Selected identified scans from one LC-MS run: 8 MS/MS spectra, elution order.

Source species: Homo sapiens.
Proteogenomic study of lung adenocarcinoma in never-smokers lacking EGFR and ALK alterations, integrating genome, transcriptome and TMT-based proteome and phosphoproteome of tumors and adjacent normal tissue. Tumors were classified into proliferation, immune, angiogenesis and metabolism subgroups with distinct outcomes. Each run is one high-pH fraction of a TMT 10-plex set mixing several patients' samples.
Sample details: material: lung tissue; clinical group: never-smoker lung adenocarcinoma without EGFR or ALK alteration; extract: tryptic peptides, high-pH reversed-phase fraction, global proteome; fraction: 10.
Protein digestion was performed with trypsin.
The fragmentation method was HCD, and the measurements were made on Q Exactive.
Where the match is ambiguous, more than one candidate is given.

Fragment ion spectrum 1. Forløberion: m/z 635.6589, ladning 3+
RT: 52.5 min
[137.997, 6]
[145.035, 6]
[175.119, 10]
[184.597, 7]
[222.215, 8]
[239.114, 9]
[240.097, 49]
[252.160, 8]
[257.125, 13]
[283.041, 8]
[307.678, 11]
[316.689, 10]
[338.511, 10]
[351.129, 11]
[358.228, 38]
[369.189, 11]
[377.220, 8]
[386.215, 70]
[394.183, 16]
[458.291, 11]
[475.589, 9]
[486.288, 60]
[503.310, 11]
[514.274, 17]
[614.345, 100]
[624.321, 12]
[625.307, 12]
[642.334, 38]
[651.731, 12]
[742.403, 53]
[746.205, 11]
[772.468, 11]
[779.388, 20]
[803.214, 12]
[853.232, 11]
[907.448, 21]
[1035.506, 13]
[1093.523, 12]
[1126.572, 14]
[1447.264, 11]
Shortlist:
1) [TMT6plex]-QQQQQQQHQQPNR | confident
Mods: a TMT 6/10/11-plex tag on the N-terminus
Molecular formula: C74[13C]4H126N29[15N]O26
Fragment matches: 614.345 (b3+), 386.215 (y3+), 486.288 (b2+), 742.403 (b4+), 358.228 (b1+), 642.334 (y5+), 907.448 (y7+), 779.388 (y6+), 514.274 (y4+), 394.183 (internal QQH), 1126.572 (b7+), 1035.506 (y8+), 257.125 (internal QQ), 625.307 (y5-NH3+), 458.291 (a2+), 369.189 (y3-NH3+), 175.119 (y1+)

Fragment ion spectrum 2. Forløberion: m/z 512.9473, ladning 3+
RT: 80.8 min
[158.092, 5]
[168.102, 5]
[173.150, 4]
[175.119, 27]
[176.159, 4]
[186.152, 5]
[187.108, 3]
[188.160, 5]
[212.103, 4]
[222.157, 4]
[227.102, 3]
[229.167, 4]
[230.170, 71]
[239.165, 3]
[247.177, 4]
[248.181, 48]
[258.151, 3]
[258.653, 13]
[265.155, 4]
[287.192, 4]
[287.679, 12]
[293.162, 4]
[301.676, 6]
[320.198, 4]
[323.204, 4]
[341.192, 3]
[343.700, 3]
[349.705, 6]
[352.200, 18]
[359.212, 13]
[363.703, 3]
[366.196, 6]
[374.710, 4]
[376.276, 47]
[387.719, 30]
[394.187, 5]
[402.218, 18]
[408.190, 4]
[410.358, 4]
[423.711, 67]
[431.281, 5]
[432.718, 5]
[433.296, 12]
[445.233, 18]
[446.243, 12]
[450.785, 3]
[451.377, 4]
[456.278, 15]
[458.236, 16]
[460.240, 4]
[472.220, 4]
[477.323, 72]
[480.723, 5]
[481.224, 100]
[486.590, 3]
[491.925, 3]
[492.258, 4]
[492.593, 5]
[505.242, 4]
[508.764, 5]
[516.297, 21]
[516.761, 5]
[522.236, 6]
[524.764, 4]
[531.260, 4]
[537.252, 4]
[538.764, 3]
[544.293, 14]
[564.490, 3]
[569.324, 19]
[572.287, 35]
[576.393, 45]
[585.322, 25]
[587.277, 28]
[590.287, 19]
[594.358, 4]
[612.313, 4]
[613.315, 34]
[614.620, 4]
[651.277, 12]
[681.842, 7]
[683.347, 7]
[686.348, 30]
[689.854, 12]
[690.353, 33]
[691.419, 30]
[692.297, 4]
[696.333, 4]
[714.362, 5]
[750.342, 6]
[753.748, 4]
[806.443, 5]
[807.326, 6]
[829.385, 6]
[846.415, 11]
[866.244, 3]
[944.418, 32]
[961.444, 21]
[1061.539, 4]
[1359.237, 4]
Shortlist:
1) [TMT6plex]-SREEDDVTK[TMT6plex] | confident
Mods: a TMT 6/10/11-plex tag on the N-terminus and a TMT 6/10/11-plex tag on K9
Molecular formula: C58[13C]8H111N15[15N]2O24
Fragment matches: 481.224 (b6++), 477.323 (y2+), 230.170 (intact tag), 423.711 (b5++), 376.276 (y1+), 576.393 (y3+), 944.418 (b6-NH3+), 691.419 (y4+), 585.322 (b3-NH3+), 961.444 (b6+), 456.278 (b2-NH3+), 846.415 (b5+), 366.196 (b4++), 301.676 (b3++), 829.385 (b5-NH3+), 806.443 (y5+), 714.362 (b4-NH3+), 472.220 (b6-H2O++), 293.162 (b3-NH3++), 239.165 (y2++)

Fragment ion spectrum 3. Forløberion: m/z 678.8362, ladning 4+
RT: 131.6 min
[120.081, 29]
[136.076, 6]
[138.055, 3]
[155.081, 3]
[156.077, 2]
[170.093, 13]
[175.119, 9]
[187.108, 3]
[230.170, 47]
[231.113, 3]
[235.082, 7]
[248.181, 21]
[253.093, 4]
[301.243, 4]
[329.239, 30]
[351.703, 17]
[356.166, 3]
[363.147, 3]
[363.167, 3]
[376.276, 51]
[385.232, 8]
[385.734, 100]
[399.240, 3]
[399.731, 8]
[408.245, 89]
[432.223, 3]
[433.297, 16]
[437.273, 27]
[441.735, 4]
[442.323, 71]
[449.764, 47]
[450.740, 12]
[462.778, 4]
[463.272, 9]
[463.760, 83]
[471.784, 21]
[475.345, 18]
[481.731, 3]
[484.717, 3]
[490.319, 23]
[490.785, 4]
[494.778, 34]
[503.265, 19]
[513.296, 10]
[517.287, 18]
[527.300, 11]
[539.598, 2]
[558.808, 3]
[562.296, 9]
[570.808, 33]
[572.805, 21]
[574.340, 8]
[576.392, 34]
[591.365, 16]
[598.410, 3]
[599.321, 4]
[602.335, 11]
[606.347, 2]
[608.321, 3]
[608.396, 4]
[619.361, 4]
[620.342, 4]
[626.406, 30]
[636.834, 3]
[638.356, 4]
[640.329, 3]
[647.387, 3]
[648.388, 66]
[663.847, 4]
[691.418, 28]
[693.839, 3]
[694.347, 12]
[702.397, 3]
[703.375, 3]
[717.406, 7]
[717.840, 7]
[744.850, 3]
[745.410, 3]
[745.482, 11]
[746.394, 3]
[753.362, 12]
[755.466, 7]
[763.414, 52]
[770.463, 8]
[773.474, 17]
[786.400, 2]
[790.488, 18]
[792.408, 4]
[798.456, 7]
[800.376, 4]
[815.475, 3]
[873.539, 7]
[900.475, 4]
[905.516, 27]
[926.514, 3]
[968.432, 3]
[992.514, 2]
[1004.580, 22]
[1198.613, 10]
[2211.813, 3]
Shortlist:
1) [TMT6plex]-VIPSFM[Oxidation]C[Carbamidomethyl]QAGDFTNHNGTGGK[TMT6plex] | probable
Mods: a TMT 6/10/11-plex tag on the N-terminus, oxidation on M6, carbamidomethylation on C7 and a TMT 6/10/11-plex tag on K21
Molecular formula: C111[13C]8H184N30[15N]2O36S2
Fragment matches: 442.323 (b2+), 648.388 (y5+), 376.276 (y1+), 230.170 (intact tag), 329.239 (b1+), 626.406 (b4+), 120.081 (imm(F)), 490.319 (y3+), 773.474 (b5+), 591.365 (y4+), 433.297 (y2+), 745.482 (a5+), 574.340 (y4-NH3+), 755.466 (b5-H2O+), 301.243 (a1+), 608.396 (b4-H2O+), 441.735 (y7-NH3++), 598.410 (a4+), 745.410 (y6-NH3+), 363.167 (internal FTN)

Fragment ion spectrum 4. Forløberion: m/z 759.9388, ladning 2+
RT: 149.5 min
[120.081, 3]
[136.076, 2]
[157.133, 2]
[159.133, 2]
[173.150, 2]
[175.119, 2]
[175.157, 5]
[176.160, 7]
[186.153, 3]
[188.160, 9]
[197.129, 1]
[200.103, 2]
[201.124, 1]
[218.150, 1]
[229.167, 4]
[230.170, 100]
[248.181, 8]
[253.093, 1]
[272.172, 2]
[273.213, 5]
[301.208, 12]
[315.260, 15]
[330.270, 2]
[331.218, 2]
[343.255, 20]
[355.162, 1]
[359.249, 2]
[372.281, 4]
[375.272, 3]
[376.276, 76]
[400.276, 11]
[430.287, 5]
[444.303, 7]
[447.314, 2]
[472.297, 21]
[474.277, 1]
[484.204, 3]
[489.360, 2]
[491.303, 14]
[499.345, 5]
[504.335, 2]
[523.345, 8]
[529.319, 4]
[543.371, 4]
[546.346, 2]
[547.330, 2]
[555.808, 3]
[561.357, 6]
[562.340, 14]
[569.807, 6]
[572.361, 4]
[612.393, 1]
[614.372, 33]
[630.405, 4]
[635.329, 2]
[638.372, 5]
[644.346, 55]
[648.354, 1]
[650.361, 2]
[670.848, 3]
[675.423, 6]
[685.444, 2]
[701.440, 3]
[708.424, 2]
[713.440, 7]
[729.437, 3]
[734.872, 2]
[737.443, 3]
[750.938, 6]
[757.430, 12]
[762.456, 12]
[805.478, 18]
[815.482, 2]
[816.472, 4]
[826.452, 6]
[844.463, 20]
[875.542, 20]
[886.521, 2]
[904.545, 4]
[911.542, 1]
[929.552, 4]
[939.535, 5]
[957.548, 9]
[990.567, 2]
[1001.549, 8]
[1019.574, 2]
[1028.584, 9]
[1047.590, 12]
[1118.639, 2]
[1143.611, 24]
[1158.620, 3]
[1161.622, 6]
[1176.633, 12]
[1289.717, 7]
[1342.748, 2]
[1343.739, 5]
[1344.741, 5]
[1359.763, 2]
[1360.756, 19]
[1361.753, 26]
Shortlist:
1) [TMT6plex]-LEGDLSLADK[TMT6plex] | confident
Mods: a TMT 6/10/11-plex tag on the N-terminus and a TMT 6/10/11-plex tag on K10
Molecular formula: C61[13C]8H117N13[15N]2O22
Fragment matches: 230.170 (intact tag), 376.276 (y1+), 644.346 (b4+), 1143.611 (b9+), 472.297 (b2+), 875.542 (y6+), 844.463 (b6+), 343.255 (b1+), 315.260 (a1+), 562.340 (y3+), 491.303 (y2+), 762.456 (y5+), 757.430 (b5+), 1047.590 (y8+), 1176.633 (y9+), 1028.584 (b8+), 957.548 (b7+), 444.303 (a2+), 675.423 (y4+), 750.938 (p-H2O++), 826.452 (b6-H2O+), 939.535 (b7-H2O+), 929.552 (a7+), 529.319 (b3+), 816.472 (a6+), 1158.620 (y9-H2O+), 729.437 (a5+), 990.567 (y7+), 359.249 (y1-NH3+), 474.277 (y2-NH3+), 201.124 (internal LS)

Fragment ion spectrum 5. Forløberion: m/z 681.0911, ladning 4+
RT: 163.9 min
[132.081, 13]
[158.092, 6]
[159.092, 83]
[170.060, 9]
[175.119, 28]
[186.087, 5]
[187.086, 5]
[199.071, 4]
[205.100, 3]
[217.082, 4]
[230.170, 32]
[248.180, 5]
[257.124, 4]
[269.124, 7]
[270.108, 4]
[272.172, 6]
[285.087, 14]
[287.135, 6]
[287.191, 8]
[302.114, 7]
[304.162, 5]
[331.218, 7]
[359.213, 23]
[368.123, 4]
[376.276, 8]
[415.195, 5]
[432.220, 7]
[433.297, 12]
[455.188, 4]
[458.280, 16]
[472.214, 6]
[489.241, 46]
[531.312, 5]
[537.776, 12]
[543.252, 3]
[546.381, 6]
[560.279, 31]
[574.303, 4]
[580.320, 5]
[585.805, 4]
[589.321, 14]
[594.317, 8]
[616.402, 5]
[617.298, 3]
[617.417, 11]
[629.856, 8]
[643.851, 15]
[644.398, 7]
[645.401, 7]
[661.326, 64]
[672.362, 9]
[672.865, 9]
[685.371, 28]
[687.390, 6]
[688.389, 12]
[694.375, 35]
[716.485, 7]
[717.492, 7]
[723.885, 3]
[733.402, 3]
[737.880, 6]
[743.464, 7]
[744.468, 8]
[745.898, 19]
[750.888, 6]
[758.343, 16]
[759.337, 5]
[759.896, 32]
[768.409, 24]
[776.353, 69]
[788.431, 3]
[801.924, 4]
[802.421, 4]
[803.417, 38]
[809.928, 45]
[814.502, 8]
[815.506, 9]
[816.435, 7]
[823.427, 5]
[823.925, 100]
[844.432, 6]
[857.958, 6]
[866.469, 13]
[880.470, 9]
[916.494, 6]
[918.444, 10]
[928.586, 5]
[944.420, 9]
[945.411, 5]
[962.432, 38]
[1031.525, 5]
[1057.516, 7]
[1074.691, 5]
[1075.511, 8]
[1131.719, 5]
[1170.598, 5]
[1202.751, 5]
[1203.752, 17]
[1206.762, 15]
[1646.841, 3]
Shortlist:
1) [TMT6plex]-EVMVDDRLVTMQIWDTAGQER | confident
Mods: a TMT 6/10/11-plex tag on the N-terminus
Molecular formula: C113[13C]4H190N31[15N]O38S2
Fragment matches: 823.925 (b12++), 159.092 (imm(W)), 776.353 (y7+), 661.326 (y6+), 489.241 (y4+), 962.432 (y8+), 803.417 (b5+), 694.375 (b10++), 759.896 (b11++), 230.170 (intact tag), 560.279 (y5+), 685.371 (b10-H2O++), 175.119 (y1+), 359.213 (b1+), 458.280 (b2+), 758.343 (y7-H2O+), 643.851 (b9++), 589.321 (b3+), 688.389 (b4+), 537.776 (b7++), 918.444 (b6+), 944.420 (y8-H2O+), 880.470 (b13++), 594.317 (b8++), 1075.511 (y9+), 1057.516 (b7-NH3+), 331.218 (a1+), 302.114 (internal WD), 432.220 (y3+), 472.214 (y4-NH3+), 158.092 (y1-NH3+), 287.135 (y2-NH3+), 750.888 (b11-H2O++), 304.162 (y2+), 415.195 (y3-NH3+), 945.411 (y8-NH3+), 186.087 (internal GQ), 1170.598 (b8-NH3+), 585.805 (b8-NH3++), 257.124 (internal AGQ), 199.071 (internal DT-H2O), 217.082 (internal DT), 1646.841 (b12+), 543.252 (y5-NH3+)

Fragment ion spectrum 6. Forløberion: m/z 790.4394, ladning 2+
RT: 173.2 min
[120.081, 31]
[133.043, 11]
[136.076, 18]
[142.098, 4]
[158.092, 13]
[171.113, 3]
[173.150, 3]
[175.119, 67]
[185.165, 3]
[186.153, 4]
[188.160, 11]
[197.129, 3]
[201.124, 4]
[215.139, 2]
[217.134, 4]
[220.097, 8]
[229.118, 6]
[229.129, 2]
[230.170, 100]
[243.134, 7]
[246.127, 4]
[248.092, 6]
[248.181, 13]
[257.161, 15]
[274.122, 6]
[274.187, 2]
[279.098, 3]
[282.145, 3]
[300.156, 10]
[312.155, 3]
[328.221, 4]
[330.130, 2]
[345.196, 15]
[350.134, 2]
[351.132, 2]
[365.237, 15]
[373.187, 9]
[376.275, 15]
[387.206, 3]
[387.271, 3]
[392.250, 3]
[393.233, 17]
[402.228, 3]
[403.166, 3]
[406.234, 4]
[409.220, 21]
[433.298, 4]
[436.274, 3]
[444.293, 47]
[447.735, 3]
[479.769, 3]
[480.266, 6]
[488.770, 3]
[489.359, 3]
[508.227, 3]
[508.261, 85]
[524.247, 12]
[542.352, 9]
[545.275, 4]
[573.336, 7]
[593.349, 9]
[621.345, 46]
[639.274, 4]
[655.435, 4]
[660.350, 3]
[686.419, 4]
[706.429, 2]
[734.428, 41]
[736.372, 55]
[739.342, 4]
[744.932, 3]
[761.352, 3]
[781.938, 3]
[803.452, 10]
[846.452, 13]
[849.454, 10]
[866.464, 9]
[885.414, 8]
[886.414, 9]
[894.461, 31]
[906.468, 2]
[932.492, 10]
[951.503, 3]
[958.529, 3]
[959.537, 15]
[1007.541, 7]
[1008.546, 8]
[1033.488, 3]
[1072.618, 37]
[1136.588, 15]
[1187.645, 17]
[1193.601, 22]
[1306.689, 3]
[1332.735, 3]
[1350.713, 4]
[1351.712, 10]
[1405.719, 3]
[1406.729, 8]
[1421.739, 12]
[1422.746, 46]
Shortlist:
1) [TMT6plex]-YDLLC[Carbamidomethyl]LEGLVR | confident
Mods: a TMT 6/10/11-plex tag on the N-terminus and carbamidomethylation on C5
Molecular formula: C68[13C]4H119N16[15N]O20S
Fragment matches: 230.170 (intact tag), 508.261 (b2+), 175.119 (y1+), 444.293 (y4+), 621.345 (b3+), 734.428 (b4+), 1072.618 (y9+), 894.461 (b5+), 1193.601 (b8+), 136.076 (imm(Y)), 393.233 (b1+), 1187.645 (y10+), 1136.588 (b7+), 959.537 (y8+), 257.161 (y2-NH3+), 365.237 (a1+), 846.452 (y7+), 158.092 (y1-NH3+), 133.043 (imm(C(cam))), 300.156 (internal LEG), 593.349 (a3+), 866.464 (a5+), 1008.546 (b6+ isotope), 1007.541 (b6+), 573.336 (y5+), 243.134 (internal LE), 274.122 (internal LC[Carbamidomethyl]), 480.266 (y8++), 229.118 (internal DL), 246.127 (internal LC[Carbamidomethyl]-CO), 686.419 (y6+), 201.124 (internal DL-CO), 403.166 (internal C[Carbamidomethyl]LE), 1306.689 (b9+), 387.206 (internal LLC[Carbamidomethyl]), 387.271 (y3+), 171.113 (internal GL), 282.145 (internal LEG-H2O), 706.429 (a4+), 215.139 (internal LE-CO), 274.187 (y2+)

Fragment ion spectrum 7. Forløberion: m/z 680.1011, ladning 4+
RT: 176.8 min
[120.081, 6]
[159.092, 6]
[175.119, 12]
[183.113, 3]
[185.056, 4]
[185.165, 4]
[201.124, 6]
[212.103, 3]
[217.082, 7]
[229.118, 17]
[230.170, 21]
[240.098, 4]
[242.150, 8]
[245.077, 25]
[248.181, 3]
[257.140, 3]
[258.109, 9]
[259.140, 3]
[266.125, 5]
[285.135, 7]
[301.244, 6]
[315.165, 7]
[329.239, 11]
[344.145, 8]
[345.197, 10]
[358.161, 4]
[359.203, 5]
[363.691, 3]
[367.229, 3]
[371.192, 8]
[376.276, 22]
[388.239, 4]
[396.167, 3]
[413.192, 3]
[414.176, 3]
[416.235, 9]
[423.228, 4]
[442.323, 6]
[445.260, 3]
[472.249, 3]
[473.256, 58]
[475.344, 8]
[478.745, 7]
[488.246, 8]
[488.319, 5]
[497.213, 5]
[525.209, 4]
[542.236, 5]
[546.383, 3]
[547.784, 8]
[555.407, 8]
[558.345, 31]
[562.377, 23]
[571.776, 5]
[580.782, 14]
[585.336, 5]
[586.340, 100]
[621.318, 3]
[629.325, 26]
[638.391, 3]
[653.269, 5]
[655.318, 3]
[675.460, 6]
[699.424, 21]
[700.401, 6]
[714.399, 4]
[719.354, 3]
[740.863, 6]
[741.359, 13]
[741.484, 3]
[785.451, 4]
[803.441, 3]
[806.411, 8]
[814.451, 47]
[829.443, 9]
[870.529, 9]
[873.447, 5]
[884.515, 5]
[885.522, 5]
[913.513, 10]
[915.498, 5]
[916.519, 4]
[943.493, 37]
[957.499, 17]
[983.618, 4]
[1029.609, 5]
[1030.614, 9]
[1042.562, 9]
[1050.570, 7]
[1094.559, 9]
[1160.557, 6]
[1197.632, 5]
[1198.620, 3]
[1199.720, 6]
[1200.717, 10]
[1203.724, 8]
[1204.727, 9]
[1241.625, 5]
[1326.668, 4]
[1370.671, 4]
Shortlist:
1) [TMT6plex]-DAGLLDEVIQEFHQELVETM[Oxidation]R | probable
Mods: a TMT 6/10/11-plex tag on the N-terminus and oxidation on M20
Molecular formula: C115[13C]4H190N29[15N]O40S
Fragment matches: 586.340 (b4+), 473.256 (b3+), 814.451 (b6+), 943.493 (b7+), 558.345 (a4+), 230.170 (intact tag), 699.424 (b5+), 957.499 (y8-CH4SO+), 175.119 (y1+), 345.197 (b1+), 1042.562 (b8+), 1094.559 (y9-CH4SO+), 416.235 (b2+), 829.443 (y7-CH4SO+), 242.150 (internal AGL), 344.145 (internal DEV), 488.246 (y4-CH4SO+), 371.192 (internal IQE), 120.081 (imm(F)), 700.401 (y6-CH4SO+), 915.498 (a7+), 1241.625 (y10-CH4SO+), 359.203 (y3-CH4SO+), 542.236 (internal QEFH), 1370.671 (y11-CH4SO+), 358.161 (internal LDE), 388.239 (a2+), 212.103 (y3++), 414.176 (internal EFH), 1198.620 (b19++), 396.167 (internal EFH-H2O), 413.192 (internal FHQ), 445.260 (a3+)

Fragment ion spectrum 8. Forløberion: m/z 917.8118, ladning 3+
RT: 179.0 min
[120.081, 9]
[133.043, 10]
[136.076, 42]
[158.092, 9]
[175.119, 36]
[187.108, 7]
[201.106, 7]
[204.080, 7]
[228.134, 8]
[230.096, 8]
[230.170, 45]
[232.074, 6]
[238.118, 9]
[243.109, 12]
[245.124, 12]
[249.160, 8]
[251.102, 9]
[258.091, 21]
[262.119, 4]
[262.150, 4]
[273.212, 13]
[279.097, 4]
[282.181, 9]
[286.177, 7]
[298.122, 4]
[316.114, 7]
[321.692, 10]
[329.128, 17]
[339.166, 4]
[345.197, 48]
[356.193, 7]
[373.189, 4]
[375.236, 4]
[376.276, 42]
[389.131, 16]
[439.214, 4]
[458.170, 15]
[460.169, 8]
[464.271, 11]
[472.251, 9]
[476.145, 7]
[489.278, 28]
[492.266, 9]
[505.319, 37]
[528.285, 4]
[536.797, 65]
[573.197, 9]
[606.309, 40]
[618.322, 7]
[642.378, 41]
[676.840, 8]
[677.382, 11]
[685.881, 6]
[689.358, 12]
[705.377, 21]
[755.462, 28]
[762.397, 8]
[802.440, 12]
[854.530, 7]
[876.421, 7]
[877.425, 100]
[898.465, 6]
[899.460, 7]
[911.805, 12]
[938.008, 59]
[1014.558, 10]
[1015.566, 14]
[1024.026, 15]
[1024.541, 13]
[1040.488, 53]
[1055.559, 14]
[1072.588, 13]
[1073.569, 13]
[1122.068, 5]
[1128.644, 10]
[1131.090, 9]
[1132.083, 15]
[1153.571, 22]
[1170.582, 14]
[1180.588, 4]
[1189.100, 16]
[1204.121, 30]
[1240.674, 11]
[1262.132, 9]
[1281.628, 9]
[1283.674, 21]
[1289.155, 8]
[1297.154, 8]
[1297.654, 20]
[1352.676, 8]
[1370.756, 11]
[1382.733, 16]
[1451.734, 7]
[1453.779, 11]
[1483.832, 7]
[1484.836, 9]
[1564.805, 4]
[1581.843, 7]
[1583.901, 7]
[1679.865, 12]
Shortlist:
1) [TMT6plex]-DFNVGDYIQAVLDRNLAENISR | confident
Mods: a TMT 6/10/11-plex tag on the N-terminus
Molecular formula: C117[13C]4H192N33[15N]O39
Fragment matches: 877.425 (b6+), 536.797 (y9++), 938.008 (y16++), 1040.488 (b7+), 345.197 (b1+), 230.170 (intact tag), 136.076 (imm(Y)), 606.309 (b3+), 175.119 (y1+), 1204.121 (y21++), 489.278 (y4+), 1153.571 (b8+), 705.377 (b4+), 1283.674 (y11-NH3+), 1382.733 (y12-NH3+), 1189.100 (b19++), 1132.083 (b18++), 1024.026 (y18++), 1170.582 (y10-NH3+), 1055.559 (y9-NH3+), 1073.569 (y19++), 1072.588 (y9+), 689.358 (y6+), 1679.865 (b13+), 802.440 (y7+), 245.124 (y2-NH3+), 911.805 (p-H2O+++), 1453.779 (y13-NH3+), 677.382 (a4+), 464.271 (a2+), 492.266 (b2+), 251.102 (internal DY-CO), 120.081 (imm(F)), 472.251 (y4-NH3+), 1281.628 (b9+), 158.092 (y1-NH3+), 228.134 (internal NL), 762.397 (b5+), 1289.155 (b21++), 1352.676 (b10+), 1451.734 (b11+), 618.322 (y5+), 1581.843 (y14-NH3+), 899.460 (y8-NH3+), 898.465 (y8-H2O+), 1122.068 (y20-NH3++), 262.150 (y2+), 1180.588 (b19-NH3++), 279.097 (internal DY), 375.236 (y3+), 528.285 (y9-NH3++), 262.119 (internal FN)